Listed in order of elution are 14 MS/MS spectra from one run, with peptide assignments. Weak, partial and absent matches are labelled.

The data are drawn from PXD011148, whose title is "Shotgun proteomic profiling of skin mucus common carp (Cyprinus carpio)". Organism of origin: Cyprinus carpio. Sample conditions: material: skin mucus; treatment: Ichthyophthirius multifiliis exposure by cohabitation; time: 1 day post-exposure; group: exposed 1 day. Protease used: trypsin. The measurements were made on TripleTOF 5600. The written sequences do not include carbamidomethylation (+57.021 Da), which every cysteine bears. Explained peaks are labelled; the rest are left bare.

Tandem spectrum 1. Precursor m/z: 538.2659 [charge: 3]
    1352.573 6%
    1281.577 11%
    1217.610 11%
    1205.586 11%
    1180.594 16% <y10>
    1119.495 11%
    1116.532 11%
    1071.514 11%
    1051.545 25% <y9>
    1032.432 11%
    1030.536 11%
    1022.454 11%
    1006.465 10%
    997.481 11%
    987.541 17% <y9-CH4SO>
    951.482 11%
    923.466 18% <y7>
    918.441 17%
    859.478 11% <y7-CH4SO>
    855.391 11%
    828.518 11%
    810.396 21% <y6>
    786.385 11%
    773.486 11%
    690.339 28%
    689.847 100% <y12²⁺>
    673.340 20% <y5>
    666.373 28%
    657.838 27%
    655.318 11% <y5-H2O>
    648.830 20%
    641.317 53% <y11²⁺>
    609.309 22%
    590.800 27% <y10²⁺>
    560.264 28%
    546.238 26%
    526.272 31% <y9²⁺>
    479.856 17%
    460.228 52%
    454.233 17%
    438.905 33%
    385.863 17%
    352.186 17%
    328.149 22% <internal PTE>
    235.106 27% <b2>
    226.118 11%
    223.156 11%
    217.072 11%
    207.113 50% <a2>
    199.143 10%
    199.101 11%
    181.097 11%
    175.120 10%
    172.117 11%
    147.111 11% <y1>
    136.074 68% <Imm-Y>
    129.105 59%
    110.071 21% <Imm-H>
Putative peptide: YAPTEAGLHEM[Oxidation]HIK
Estimated probability: 99%

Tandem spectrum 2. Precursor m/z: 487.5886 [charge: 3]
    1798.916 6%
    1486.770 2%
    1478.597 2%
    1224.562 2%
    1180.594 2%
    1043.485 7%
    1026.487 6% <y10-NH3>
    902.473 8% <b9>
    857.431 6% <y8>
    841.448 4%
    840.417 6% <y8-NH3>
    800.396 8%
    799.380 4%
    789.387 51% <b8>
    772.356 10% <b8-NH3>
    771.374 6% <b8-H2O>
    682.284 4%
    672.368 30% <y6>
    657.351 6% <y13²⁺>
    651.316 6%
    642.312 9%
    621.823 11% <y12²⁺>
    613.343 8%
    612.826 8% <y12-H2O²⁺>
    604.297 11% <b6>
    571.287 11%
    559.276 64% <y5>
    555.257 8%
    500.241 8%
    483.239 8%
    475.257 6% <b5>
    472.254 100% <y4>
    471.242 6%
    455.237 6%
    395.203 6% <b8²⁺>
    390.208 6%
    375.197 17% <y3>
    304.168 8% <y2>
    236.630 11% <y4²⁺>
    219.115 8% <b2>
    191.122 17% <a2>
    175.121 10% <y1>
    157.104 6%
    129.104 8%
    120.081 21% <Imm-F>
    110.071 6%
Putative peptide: FAAKGEGQLSPAER
Estimated probability: 99%

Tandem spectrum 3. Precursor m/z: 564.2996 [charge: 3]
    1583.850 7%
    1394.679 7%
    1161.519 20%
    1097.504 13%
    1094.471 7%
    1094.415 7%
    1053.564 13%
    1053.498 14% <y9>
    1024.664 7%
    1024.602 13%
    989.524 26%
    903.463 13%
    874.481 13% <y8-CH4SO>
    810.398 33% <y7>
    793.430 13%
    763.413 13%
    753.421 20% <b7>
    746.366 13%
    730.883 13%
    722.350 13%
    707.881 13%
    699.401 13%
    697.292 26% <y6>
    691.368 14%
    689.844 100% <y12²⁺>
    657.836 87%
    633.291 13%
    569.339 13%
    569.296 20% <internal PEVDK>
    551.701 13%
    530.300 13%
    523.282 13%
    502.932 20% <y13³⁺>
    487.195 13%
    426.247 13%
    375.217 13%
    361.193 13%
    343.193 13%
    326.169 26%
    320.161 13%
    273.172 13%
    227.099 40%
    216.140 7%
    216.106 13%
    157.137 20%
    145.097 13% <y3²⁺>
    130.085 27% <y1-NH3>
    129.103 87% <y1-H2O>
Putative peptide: ALKPEVDKLNM[Oxidation]M[Oxidation]AAK
Estimated probability: 90%

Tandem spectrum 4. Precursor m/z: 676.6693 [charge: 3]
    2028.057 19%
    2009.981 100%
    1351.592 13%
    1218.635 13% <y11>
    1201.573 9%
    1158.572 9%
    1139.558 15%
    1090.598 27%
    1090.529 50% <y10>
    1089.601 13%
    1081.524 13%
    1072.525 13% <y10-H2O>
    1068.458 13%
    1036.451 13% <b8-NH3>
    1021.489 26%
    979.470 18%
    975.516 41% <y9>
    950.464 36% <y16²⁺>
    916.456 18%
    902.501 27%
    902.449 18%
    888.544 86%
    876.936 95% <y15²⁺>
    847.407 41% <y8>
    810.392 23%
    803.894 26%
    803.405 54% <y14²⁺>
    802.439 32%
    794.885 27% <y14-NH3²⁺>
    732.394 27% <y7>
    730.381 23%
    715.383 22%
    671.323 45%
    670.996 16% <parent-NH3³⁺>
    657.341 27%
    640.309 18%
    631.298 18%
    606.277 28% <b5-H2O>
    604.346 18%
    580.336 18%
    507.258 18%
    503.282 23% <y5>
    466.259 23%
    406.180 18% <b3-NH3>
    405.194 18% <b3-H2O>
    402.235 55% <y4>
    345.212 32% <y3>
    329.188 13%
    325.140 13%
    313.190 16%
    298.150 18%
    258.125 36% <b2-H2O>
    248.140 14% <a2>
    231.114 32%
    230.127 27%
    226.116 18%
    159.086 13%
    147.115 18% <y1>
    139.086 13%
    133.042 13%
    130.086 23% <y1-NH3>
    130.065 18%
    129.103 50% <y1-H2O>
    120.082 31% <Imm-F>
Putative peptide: QFFSNWKDKDQTTGPTK
Estimated probability: 99%

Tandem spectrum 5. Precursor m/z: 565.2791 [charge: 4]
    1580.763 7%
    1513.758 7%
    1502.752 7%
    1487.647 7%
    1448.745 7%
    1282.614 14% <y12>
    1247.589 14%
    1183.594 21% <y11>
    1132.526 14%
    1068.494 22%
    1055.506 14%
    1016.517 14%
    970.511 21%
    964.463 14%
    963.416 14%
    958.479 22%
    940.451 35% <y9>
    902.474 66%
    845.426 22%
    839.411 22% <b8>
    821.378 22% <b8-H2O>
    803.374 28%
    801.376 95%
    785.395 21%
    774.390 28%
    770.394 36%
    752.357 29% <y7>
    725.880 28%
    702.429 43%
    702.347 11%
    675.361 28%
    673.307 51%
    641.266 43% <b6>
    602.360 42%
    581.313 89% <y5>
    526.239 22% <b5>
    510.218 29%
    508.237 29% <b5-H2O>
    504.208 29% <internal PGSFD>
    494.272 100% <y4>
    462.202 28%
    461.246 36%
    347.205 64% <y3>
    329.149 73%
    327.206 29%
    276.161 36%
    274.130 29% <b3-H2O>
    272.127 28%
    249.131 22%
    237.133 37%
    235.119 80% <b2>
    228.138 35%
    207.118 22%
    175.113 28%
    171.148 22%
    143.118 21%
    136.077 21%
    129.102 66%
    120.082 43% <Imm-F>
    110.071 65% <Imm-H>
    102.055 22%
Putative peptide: HPGSFDVVHVKDSTGNSFATR
Estimated probability: 99%

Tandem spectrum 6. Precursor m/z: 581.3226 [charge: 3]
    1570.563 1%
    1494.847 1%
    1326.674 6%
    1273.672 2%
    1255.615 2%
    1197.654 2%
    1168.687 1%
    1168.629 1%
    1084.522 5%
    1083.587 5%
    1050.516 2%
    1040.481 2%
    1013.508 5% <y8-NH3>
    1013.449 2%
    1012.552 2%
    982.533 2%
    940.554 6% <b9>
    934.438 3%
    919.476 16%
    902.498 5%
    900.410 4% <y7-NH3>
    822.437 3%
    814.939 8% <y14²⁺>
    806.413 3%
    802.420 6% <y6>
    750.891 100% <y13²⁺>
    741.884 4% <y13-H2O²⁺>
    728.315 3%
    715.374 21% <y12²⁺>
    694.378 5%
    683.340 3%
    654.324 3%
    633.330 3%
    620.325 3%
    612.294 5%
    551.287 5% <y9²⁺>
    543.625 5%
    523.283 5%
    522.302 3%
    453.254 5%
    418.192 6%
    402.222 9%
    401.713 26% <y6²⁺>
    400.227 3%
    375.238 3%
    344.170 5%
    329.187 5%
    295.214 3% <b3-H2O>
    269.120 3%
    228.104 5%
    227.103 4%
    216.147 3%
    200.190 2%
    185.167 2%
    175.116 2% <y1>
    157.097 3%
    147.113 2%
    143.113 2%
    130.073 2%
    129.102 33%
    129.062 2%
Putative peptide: LKASQLAIDIRDNER
Estimated probability: 90%

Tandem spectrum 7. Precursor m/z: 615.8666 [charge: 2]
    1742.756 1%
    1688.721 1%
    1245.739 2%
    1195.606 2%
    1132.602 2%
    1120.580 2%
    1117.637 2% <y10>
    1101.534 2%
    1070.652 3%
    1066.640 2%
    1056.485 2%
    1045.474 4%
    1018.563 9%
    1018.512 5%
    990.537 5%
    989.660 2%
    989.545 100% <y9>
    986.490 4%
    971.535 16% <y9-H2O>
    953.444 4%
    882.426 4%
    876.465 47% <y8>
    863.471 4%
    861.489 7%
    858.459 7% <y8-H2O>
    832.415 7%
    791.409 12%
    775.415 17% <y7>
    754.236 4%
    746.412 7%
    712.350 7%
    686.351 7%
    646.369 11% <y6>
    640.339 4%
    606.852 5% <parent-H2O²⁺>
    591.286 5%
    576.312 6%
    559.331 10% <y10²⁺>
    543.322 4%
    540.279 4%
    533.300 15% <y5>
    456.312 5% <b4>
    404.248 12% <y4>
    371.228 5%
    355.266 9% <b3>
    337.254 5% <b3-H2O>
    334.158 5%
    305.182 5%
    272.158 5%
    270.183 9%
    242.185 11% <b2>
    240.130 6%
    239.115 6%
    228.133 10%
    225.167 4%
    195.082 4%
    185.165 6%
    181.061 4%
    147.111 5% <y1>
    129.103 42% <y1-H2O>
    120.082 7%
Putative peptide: LKLTELEGTVK
Estimated probability: 99%

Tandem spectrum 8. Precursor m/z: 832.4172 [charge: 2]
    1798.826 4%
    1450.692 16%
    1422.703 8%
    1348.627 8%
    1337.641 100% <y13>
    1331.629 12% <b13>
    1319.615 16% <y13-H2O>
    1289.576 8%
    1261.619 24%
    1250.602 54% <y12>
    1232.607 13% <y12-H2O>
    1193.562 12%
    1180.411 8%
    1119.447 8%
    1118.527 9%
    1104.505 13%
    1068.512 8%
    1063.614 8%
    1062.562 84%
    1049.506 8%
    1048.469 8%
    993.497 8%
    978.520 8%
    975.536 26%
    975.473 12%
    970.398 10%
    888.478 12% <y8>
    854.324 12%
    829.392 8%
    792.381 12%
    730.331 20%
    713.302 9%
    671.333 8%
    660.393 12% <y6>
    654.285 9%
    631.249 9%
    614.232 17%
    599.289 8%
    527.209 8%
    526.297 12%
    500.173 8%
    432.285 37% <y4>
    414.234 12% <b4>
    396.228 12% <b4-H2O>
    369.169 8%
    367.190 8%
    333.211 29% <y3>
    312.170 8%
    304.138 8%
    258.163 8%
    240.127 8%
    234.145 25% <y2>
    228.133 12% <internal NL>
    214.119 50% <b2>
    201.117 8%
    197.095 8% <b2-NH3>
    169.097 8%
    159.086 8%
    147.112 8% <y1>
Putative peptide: VNLSGMSSNNDLVVSK
Estimated probability: 99%

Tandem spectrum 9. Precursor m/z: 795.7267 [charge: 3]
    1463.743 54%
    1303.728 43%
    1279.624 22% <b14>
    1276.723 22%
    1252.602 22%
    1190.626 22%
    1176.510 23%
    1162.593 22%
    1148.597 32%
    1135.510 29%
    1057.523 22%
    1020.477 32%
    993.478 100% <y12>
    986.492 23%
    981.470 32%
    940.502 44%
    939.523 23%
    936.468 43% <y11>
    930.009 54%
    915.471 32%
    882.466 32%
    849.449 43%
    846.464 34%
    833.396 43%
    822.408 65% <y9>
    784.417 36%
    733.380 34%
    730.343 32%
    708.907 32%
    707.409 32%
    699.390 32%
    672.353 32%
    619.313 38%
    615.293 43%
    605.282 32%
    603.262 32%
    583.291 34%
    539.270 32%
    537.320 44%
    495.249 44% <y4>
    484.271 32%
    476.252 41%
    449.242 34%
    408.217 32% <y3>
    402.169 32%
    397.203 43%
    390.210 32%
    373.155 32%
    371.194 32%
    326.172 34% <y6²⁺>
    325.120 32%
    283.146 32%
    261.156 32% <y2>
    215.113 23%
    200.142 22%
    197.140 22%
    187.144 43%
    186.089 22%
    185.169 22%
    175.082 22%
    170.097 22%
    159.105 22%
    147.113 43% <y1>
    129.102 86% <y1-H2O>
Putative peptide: LLDGGATSFTTTGGIGGGGGGGVSFNK
Estimated probability: 90%

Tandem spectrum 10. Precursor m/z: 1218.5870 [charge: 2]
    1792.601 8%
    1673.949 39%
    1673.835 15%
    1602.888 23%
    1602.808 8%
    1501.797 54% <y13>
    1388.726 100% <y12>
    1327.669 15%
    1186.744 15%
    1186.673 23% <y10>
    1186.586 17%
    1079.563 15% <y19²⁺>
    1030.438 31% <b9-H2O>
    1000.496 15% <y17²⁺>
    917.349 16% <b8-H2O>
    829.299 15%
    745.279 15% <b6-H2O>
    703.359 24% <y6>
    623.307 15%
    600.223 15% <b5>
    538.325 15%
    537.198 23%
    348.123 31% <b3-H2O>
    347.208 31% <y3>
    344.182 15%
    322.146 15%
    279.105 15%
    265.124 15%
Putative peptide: DYSAYYATISDLQNKIQDATR
Estimated probability: 90%

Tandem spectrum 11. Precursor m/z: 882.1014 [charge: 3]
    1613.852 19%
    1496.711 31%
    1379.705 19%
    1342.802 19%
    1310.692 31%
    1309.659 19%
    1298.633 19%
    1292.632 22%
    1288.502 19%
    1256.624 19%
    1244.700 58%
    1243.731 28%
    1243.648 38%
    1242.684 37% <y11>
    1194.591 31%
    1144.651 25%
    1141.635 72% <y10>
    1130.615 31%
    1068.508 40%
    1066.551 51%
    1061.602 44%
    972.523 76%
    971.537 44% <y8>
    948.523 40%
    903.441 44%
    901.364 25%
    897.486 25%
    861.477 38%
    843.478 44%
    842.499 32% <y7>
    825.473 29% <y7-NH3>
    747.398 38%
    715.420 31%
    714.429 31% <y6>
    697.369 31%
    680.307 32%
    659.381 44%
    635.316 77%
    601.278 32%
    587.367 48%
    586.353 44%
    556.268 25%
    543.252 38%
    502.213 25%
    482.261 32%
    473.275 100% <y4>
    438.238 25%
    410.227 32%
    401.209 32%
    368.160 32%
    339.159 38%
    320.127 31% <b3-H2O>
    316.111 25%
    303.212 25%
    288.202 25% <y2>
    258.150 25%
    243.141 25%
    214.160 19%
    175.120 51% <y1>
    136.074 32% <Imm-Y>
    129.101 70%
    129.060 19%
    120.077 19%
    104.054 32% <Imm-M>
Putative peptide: YSSMLNGYQMQVTGLEQQLGQLR
Estimated probability: 90%

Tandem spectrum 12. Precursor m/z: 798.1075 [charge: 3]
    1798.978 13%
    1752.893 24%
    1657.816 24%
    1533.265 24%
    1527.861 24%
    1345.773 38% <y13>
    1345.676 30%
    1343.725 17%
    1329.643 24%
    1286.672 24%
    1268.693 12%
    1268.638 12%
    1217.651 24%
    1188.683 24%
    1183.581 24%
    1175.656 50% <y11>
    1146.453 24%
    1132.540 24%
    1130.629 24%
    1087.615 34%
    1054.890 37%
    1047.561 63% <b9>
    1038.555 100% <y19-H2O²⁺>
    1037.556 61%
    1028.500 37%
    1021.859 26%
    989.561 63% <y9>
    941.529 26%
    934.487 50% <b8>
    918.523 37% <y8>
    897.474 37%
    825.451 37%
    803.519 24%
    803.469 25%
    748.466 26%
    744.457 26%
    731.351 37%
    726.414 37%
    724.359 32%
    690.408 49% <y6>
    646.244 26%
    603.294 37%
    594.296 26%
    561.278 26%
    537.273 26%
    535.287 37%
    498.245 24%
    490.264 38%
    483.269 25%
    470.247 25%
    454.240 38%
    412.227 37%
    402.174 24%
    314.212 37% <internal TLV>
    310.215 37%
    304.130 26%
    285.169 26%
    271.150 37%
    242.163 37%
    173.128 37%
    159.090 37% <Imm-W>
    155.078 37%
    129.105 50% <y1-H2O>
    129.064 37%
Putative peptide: LKGYTNWAIGLSVADLTETLVK
Estimated probability: 90%

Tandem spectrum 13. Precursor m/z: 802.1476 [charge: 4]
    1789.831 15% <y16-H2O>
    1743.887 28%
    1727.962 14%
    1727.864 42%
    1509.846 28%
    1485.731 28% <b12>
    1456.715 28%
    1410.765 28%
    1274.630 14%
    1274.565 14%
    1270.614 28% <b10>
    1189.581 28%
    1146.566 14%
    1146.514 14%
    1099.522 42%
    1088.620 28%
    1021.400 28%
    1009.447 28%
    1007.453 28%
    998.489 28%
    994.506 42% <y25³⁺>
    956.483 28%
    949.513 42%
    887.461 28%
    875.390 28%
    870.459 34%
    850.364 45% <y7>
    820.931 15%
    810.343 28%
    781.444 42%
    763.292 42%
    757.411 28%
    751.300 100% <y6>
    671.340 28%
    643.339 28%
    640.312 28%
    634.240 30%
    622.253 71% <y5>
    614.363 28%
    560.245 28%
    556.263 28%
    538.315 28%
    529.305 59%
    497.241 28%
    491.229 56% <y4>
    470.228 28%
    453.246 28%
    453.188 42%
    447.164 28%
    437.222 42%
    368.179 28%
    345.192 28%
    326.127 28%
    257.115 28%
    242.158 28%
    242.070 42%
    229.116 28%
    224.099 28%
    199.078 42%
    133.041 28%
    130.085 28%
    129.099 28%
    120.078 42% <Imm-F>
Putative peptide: [Gln->pyro-Glu]-QIFEEEIRELQSQIKDTSVVVEMDNSR
Estimated probability: 90%

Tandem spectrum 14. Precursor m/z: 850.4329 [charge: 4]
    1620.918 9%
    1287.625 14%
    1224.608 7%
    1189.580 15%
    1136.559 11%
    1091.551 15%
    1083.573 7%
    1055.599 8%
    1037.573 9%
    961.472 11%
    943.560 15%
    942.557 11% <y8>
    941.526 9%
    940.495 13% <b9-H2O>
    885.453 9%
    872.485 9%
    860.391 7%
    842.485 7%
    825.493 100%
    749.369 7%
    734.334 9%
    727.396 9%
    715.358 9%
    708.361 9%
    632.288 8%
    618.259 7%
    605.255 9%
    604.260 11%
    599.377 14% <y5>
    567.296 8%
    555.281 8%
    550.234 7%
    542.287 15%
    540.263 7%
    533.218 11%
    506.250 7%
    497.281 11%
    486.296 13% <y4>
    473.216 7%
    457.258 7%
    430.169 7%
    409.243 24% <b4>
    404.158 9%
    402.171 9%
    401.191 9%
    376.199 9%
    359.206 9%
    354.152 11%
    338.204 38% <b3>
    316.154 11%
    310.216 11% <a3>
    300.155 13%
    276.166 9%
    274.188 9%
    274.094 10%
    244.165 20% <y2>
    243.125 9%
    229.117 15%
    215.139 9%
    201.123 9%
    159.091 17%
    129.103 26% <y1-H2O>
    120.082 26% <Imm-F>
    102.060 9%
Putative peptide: [Gln->pyro-Glu]-QILASDLFSSAAFGGKDLMFSDATTELIELPK
Estimated probability: 60%